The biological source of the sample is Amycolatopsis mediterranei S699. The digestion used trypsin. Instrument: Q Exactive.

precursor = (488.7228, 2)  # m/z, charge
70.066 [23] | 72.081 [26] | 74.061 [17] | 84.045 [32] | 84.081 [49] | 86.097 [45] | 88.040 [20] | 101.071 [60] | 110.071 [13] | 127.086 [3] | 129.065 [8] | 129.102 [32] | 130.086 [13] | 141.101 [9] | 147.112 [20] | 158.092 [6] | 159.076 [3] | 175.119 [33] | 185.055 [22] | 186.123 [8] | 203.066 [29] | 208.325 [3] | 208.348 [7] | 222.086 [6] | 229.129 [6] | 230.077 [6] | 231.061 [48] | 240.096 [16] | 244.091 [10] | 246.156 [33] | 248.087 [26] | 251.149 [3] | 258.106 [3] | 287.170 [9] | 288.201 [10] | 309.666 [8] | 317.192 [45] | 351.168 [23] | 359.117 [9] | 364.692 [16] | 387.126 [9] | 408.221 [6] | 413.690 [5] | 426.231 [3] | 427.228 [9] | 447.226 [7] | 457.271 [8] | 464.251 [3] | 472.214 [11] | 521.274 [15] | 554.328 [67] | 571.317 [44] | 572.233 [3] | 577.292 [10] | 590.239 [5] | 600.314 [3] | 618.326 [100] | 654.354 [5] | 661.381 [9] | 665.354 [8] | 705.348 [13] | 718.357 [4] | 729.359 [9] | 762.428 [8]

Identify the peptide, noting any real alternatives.
  DDQPGLGM(+15.99)K | near certain, 99%

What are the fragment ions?
y6: 618.33
y6-CH4SO: 554.33
imm(Q): 101.07
imm(K-NH3): 84.08
b2: 231.06
imm(L/I): 86.10
imm(Q-NH3): 84.05
y1-H2O: 129.10
a2: 203.07
y3: 351.17
imm(P): 70.07
y1: 147.11
a1: 88.04
y5: 521.27
y1-NH3: 130.09
b3: 359.12
y3-CH4SO: 287.17
y7-NH3: 729.36
y6++: 309.67
y4-NH3: 447.23
y4: 464.25

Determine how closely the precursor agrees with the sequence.
The calculated m/z comes out at 488.7238, for an error of -2.1 ppm.

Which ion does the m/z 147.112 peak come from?
The ion y1 accounts for m/z 147.112: the last residue (K), charge 1+.

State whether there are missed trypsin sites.
No site was missed.